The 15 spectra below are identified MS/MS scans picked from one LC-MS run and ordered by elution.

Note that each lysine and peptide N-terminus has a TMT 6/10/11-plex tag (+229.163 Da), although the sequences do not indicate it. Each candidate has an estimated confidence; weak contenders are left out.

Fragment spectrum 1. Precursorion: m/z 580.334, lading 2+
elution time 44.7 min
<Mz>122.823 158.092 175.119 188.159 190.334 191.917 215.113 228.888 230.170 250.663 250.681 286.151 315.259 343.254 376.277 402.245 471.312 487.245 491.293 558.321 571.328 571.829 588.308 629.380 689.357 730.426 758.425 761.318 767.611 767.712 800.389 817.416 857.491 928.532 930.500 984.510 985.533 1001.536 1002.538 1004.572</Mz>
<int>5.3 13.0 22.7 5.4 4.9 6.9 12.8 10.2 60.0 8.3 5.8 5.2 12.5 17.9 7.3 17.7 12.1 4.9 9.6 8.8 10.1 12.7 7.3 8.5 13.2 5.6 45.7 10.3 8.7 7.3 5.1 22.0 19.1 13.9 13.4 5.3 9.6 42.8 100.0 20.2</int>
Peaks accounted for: 175.119 -> y1 +R; 402.245 -> y4 +VAG; 588.308 -> y6 +GE; 689.357 -> y7 +T; 817.416 -> y8 +Q; 343.254 -> b1 +L; 471.312 -> b2 +Q; 629.380 -> b4 +TG; 758.425 -> b5 +E; 857.491 -> b6 +V; 928.532 -> b7 +A; 158.092 -> y1-NH3; 215.113 -> y2-NH3; 286.151 -> y3-NH3; 800.389 -> y8-NH3; 315.259 -> a1; 730.426 -> a5; 571.328 -> precursor-H2O^2; 230.170 -> cleaved tag; 571.829 -> precursor-H2O^2 13C
Sequences that fit:
1. LQTGEVAGR (firm)
Monoisotopic mass: 1158.6560 Da
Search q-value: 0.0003
Organism: Lacticaseibacillus rhamnosus

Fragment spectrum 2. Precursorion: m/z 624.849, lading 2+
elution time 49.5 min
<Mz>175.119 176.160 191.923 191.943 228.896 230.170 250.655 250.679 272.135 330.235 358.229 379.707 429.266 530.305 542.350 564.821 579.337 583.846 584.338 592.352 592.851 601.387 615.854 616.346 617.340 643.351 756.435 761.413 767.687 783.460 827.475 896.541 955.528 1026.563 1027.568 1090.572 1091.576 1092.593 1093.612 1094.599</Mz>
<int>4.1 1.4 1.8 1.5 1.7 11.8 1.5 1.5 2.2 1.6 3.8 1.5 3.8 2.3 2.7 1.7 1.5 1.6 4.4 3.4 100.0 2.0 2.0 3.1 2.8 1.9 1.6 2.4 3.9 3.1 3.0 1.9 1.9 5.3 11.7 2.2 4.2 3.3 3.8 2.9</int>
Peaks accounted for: 175.119 -> y1 +R; 358.229 -> b1 +Q; 429.266 -> b2 +A; 542.350 -> b3 +I; 272.135 -> y2-NH3; 643.351 -> y6-CH4SO; 756.435 -> y7-CH4SO; 827.475 -> y8-CH4SO; 783.460 -> b6-CH4SO; 896.541 -> b7-CH4SO; 330.235 -> a1; 592.851 -> precursor-CH4SO^2; 615.854 -> precursor-H2O^2; 616.346 -> precursor-NH3^2; 230.170 -> cleaved tag
Sequences that fit:
1. QAISM(ox)AINR (good)
Monoisotopic mass: 1247.6859 Da
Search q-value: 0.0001

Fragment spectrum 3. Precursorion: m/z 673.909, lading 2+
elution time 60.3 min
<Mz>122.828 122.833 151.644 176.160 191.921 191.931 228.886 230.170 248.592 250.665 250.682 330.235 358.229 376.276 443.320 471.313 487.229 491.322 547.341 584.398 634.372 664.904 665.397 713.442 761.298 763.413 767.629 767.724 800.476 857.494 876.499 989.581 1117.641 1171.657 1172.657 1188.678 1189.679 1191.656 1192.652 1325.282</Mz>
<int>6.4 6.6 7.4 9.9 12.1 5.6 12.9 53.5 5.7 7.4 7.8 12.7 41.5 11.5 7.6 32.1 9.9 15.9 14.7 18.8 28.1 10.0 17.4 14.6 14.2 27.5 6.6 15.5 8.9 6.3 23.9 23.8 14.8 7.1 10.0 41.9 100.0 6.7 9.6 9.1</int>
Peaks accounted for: 376.276 -> y1 +K; 547.341 -> y3 +GN; 634.372 -> y4 +S; 763.413 -> y5 +E; 876.499 -> y6 +I; 989.581 -> y7 +L; 358.229 -> b1 +Q; 471.313 -> b2 +L; 584.398 -> b3 +I; 713.442 -> b4 +E; 800.476 -> b5 +S; 857.494 -> b6 +G; 330.235 -> a1; 443.320 -> a2; 664.904 -> precursor-H2O^2; 665.397 -> precursor-NH3^2; 230.170 -> cleaved tag
Sequences that fit:
1. QLIESGNK (firm)
Monoisotopic mass: 1345.7971 Da
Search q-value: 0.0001
Organism: Lacticaseibacillus rhamnosus

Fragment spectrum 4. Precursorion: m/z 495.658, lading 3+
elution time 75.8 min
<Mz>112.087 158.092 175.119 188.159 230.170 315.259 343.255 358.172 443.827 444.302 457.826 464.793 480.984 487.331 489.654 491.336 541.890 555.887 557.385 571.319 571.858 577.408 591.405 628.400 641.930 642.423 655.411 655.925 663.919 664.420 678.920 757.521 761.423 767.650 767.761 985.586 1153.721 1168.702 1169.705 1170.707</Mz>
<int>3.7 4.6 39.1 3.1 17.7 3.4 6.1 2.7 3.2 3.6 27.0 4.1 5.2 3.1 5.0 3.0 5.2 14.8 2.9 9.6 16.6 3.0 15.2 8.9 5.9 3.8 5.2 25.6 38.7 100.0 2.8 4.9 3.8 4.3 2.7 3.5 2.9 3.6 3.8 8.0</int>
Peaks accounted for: 175.119 -> y1 +R; 571.319 -> y5; 464.793 -> y6^2 +K; 571.858 -> y8^2 +TL; 343.255 -> b1 +L; 444.302 -> b2 +T; 557.385 -> b3 +L; 457.826 -> b4^2 +K; 555.887 -> b6^2 +PV; 591.405 -> b7^2 +A; 655.925 -> b8^2 +E; 158.092 -> y1-NH3; 358.172 -> y3-NH3; 315.259 -> a1; 489.654 -> precursor-H2O^3; 112.087 -> imm(R-NH3); 230.170 -> cleaved tag
Sequences that fit:
1. LTLKPVAER (firm)
Monoisotopic mass: 1483.9492 Da
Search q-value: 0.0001
Organism: Lacticaseibacillus rhamnosus

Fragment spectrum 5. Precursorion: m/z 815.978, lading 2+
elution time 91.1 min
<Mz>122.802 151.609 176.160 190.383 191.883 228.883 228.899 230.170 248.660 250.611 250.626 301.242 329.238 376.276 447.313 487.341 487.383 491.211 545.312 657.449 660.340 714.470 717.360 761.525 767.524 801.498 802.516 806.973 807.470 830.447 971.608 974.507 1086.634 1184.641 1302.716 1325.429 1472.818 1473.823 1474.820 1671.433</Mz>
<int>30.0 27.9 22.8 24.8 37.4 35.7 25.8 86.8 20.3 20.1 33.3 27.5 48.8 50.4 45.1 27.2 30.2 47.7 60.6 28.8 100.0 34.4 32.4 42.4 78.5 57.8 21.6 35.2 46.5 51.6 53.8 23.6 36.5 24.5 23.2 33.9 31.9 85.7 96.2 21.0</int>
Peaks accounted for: 376.276 -> y1 +K; 447.313 -> y2 +A; 657.449 -> y4 +PI; 714.470 -> y5 +G; 801.498 -> y6 +S; 971.608 -> y8 +GI; 1086.634 -> y9 +D; 1302.716 -> y11 +TD; 329.238 -> b1 +V; 545.312 -> b3 +TD; 660.340 -> b4 +D; 717.360 -> b5 +G; 830.447 -> b6 +I; 974.507 -> b8 +SG; 1184.641 -> b10 +PI; 301.242 -> a1; 806.973 -> precursor-H2O^2; 230.170 -> cleaved tag; 807.470 -> precursor-H2O^2 13C
Sequences that fit:
1. VTDDGISGPIAK (firm)
Monoisotopic mass: 1629.9343 Da
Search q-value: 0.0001
Organism: Lacticaseibacillus rhamnosus

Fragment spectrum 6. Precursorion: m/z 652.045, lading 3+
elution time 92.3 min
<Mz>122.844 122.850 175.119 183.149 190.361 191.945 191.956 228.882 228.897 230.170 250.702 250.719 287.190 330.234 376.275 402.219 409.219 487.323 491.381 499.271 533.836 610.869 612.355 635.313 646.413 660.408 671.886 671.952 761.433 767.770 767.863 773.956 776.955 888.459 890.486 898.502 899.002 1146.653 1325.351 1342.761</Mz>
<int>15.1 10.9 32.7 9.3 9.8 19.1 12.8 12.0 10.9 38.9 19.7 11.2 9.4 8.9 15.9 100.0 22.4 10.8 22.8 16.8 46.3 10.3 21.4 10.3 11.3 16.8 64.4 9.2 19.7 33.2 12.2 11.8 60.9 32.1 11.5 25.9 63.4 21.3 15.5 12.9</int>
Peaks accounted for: 175.119 -> y1 +R; 409.219 -> y3 +SF; 635.313 -> y5 +PE; 888.459 -> y8 +PGV; 1342.761 -> y10 +PK; 671.886 -> y10^2; 776.955 -> y12^2 +PI; 287.190 -> b1 +G; 402.219 -> b2 +D; 499.271 -> b3 +P; 612.355 -> b4 +I; 533.836 -> b6^2 +PK; 610.869 -> b8^2 +PG; 660.408 -> b9^2 +V; 230.170 -> cleaved tag
Sequences that fit:
1. GDPIPKPGVPESFR (firm)
Monoisotopic mass: 1953.1089 Da
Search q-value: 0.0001
Organism: Lacticaseibacillus rhamnosus

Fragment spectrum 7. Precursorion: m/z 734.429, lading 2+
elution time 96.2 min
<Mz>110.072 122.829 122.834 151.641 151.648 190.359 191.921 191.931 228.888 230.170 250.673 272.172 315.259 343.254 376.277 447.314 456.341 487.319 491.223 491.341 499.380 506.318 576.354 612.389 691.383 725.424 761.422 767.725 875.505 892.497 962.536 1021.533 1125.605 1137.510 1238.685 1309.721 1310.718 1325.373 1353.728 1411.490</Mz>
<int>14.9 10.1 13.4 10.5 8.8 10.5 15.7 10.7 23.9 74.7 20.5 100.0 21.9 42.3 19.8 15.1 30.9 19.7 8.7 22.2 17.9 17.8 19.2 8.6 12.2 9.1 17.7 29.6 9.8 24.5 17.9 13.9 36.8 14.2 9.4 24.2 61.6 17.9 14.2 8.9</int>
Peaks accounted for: 376.277 -> y1 +K; 447.314 -> y2 +A; 576.354 -> y3 +E; 691.383 -> y4 +D; 875.505 -> y6 +AI; 962.536 -> y7 +S; 1125.605 -> y8 +Y; 343.254 -> b1 +I; 506.318 -> b2 +Y; 892.497 -> b6; 1021.533 -> b7 +E; 315.259 -> a1; 725.424 -> precursor-H2O^2; 230.170 -> cleaved tag
Sequences that fit:
1. IYSAIDEAK (firm)
Monoisotopic mass: 1466.8386 Da
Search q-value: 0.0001
Organism: Lacticaseibacillus rhamnosus

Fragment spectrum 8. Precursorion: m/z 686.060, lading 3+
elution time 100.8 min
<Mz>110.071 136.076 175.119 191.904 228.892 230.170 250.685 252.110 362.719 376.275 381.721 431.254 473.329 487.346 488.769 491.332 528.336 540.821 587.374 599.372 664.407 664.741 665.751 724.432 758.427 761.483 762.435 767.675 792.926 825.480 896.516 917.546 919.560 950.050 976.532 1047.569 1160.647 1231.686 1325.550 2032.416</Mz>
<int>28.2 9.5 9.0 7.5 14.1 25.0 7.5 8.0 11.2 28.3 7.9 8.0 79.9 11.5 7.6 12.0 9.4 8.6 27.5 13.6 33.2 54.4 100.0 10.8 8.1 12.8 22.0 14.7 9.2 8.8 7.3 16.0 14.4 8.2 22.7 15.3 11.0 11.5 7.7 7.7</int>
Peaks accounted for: 376.275 -> y1 +K; 473.329 -> y2 +P; 587.374 -> y3 +N; 724.432 -> y4 +H; 362.719 -> y4^2; 825.480 -> y5 +T; 896.516 -> y6 +A; 540.821 -> y8^2 +AL; 528.336 -> b3 +QGI; 599.372 -> b4 +A; 762.435 -> b5 +Y; 976.532 -> b7 +VD; 1047.569 -> b8 +A; 1160.647 -> b9 +L; 1231.686 -> b10 +A; 252.110 -> HN internal; 110.071 -> imm(H); 136.076 -> imm(Y); 230.170 -> cleaved tag
Sequences that fit:
1. QGIAYVDALATHNPK (firm)
Monoisotopic mass: 2055.1519 Da
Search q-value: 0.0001

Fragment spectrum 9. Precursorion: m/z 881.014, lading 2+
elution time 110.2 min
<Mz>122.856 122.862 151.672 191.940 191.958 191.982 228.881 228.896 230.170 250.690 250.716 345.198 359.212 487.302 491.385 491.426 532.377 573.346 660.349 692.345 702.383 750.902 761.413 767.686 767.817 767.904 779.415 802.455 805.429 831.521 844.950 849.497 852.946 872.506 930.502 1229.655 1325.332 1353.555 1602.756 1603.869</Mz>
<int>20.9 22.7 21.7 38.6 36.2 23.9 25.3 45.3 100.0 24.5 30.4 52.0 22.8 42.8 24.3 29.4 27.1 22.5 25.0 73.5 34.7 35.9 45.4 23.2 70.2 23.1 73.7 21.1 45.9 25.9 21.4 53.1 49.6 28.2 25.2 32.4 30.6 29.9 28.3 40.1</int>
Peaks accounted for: 532.377 -> y2 +RK; 831.521 -> y5 +IAD; 359.212 -> b1 +E; 573.346 -> b3 +TI; 930.502 -> b6 +LED; 1229.655 -> b9 +IAD; 872.506 -> precursor-NH3^2; 230.170 -> cleaved tag
Sequences that fit:
1. ETILEDIADRK (good)
Monoisotopic mass: 1760.0086 Da
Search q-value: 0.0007
Organism: Lacticaseibacillus rhamnosus

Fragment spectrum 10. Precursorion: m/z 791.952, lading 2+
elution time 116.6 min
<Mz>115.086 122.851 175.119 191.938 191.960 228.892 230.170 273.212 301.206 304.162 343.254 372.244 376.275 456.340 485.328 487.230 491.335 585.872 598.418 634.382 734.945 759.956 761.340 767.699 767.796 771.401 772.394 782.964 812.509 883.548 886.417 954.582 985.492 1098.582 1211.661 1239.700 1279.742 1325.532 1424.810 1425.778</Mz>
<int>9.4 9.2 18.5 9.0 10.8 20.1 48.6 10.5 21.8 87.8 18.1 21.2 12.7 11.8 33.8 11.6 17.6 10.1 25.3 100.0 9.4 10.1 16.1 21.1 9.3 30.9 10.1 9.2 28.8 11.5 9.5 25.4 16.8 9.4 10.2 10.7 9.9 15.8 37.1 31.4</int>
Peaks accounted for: 175.119 -> y1 +R; 304.162 -> y2 +E; 771.401 -> y7; 886.417 -> y8 +D; 985.492 -> y9 +V; 1098.582 -> y10 +I; 1211.661 -> y11 +L; 301.206 -> b1 +A; 372.244 -> b2 +A; 485.328 -> b3 +L; 598.418 -> b4 +I; 812.509 -> b6 +VD; 883.548 -> b7 +A; 954.582 -> b8 +A; 1279.742 -> b11 +PLD; 273.212 -> a1; 230.170 -> cleaved tag
Sequences that fit:
1. AALIVDAAPLDER (firm)
Monoisotopic mass: 1581.8929 Da
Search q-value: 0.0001

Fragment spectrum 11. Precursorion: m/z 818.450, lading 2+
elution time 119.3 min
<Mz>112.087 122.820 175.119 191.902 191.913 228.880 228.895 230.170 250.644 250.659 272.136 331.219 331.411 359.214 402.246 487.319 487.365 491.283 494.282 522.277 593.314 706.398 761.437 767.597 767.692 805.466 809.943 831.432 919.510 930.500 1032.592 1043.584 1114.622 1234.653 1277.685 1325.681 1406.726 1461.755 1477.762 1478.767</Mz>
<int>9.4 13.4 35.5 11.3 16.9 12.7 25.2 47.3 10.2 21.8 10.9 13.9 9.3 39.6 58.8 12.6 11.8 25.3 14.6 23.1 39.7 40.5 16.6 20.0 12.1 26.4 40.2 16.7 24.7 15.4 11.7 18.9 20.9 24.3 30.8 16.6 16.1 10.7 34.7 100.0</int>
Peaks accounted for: 175.119 -> y1 +R; 402.246 -> y3 +LN; 831.432 -> y7; 930.500 -> y8 +V; 1043.584 -> y9 +I; 1114.622 -> y10 +A; 1277.685 -> y11 +Y; 359.214 -> b1 +E; 522.277 -> b2 +Y; 593.314 -> b3 +A; 706.398 -> b4 +I; 805.466 -> b5 +V; 919.510 -> b6 +N; 1032.592 -> b7 +L; 1234.653 -> b9 +SD; 272.136 -> y2-NH3; 331.219 -> a1; 494.282 -> a2; 809.943 -> precursor-NH3^2; 112.087 -> imm(R-NH3); 230.170 -> cleaved tag
Sequences that fit:
1. EYAIVNLSDLNR (firm)
Monoisotopic mass: 1634.8831 Da
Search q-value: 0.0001
Organism: Lacticaseibacillus rhamnosus

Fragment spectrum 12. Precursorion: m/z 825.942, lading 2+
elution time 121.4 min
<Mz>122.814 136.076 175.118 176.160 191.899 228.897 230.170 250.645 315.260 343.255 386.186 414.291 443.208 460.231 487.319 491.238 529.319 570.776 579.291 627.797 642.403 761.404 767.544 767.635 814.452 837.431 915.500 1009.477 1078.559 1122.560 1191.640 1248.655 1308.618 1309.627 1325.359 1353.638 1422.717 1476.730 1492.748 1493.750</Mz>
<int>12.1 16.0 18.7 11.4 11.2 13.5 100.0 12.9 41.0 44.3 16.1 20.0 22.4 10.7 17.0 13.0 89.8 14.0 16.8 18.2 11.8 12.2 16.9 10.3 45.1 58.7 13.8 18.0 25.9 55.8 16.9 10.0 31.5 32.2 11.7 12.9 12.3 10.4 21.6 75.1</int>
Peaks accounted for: 175.118 -> y1 +R; 460.231 -> y4 +GPM; 837.431 -> y7 +TYI; 1009.477 -> y9 +GD; 1122.560 -> y10 +I; 1308.618 -> y12 +AD; 343.255 -> b1 +I; 414.291 -> b2 +A; 529.319 -> b3 +D; 642.403 -> b4 +I; 814.452 -> b6 +GD; 915.500 -> b7 +T; 1078.559 -> b8 +Y; 1191.640 -> b9 +I; 1248.655 -> b10 +G; 386.186 -> y3-NH3; 443.208 -> y4-NH3; 315.260 -> a1; 136.076 -> imm(Y); 230.170 -> cleaved tag; 1309.627 -> y12 13C
Sequences that fit:
1. IADIGDTYIGPMR (firm)
Monoisotopic mass: 1649.8650 Da
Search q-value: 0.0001

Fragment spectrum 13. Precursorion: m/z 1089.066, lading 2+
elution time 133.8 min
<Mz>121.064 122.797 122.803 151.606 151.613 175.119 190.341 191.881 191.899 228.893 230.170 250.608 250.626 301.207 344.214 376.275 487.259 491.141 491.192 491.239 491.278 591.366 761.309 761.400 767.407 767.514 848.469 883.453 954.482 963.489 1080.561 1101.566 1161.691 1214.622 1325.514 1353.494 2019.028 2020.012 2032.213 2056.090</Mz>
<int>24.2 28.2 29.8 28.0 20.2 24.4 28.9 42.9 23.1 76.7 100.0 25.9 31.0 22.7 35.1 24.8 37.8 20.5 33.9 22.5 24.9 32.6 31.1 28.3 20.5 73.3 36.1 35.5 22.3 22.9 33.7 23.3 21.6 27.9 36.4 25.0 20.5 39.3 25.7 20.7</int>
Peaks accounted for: 376.275 -> y1 +K; 591.366 -> y3 +TN; 848.469 -> y5 +EQ; 963.489 -> y6 +D; 344.214 -> b1 +N; 491.278 -> b2 +F; 883.453 -> b6; 954.482 -> b7 +A; 1101.566 -> b8 +F; 1214.622 -> b9 +L; 1080.561 -> precursor-NH3^2; 230.170 -> cleaved tag
Sequences that fit:
1. NFTGSFAFLDEQTNK (firm)
Monoisotopic mass: 2176.1206 Da
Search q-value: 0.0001
Organism: Lacticaseibacillus rhamnosus

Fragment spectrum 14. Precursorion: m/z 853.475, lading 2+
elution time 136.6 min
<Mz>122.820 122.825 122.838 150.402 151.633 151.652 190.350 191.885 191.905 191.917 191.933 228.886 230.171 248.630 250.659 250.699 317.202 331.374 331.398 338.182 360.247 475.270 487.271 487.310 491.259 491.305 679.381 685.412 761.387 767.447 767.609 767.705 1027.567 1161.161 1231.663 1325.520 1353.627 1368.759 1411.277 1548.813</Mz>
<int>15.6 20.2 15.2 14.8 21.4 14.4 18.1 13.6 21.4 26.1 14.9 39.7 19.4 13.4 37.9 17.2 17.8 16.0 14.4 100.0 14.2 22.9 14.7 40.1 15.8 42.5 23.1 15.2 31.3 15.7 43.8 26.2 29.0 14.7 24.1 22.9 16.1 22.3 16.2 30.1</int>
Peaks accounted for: 338.182 -> y2 +YR; 679.381 -> y5 +ILD; 1231.663 -> y10; 317.202 -> b1 +S; 475.270 -> b3 +AS; 685.412 -> b5 +PI; 1027.567 -> b8 +VQD; 1368.759 -> b11 +ILD; 360.247 -> a2; 230.171 -> cleaved tag
Sequences that fit:
1. SASPIVQDILDYR (good)
Monoisotopic mass: 1704.9249 Da
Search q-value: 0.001
Organism: Lacticaseibacillus rhamnosus

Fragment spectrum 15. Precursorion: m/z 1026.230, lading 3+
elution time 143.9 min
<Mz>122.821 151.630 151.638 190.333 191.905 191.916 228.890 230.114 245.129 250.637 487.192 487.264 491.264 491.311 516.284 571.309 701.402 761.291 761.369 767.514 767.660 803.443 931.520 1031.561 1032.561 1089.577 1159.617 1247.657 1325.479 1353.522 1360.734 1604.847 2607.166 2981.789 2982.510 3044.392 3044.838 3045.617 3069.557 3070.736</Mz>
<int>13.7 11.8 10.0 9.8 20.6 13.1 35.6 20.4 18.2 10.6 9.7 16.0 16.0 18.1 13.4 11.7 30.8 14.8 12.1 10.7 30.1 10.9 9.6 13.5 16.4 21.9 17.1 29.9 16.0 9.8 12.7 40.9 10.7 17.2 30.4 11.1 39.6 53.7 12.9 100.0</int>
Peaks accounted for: 1032.561 -> y9; 1089.577 -> y10 +G; 1247.657 -> y12 +SA; 1360.734 -> y13 +I; 1604.847 -> y15 +PF; 701.402 -> b5; 1031.561 -> b8 +TQT; 1159.617 -> b9 +Q; 803.443 -> y7-H2O; 516.284 -> PFISA internal
Sequences that fit:
1. DLSGVTQTQISLPFISAGPNGPLHLER (good)
Monoisotopic mass: 3075.6556 Da
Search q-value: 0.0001

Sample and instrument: The sample was sourced from Lacticaseibacillus rhamnosus. The study compares the proteomes of naturally secreted extracellular vesicles (EVs) and artificially generated cell-derived vesicles (CDVs) from a water kefir isolate of Lactobacillus rhamnosus. The vesicle types were also compared in antioxidant and anti-inflammatory cell assays. Six samples were TMT 6-plex labelled and pooled into one LC-MS/MS run. Vesicles lysed in 8 M urea, reduced with DTT, alkylated with iodoacetamide, trypsin digested, C18 desalted, TMT 6-plex labelled and pooled; nano-LC on PepMap C18 50 cm, 180 min gradient, Orbitrap Exploris 480. Sample conditions: strain: BS-Pro-8 (KCTC 15876BP); material: bacterial vesicles (extracellular vesicles and cell-derived vesicles, pooled); method: TMT 6-plex, nano-LC C18, Orbitrap Exploris 480; tmt channels: extracellular vesicles and cell-derived vesicles. Digested with trypsin. Which fragmentation method? HCD.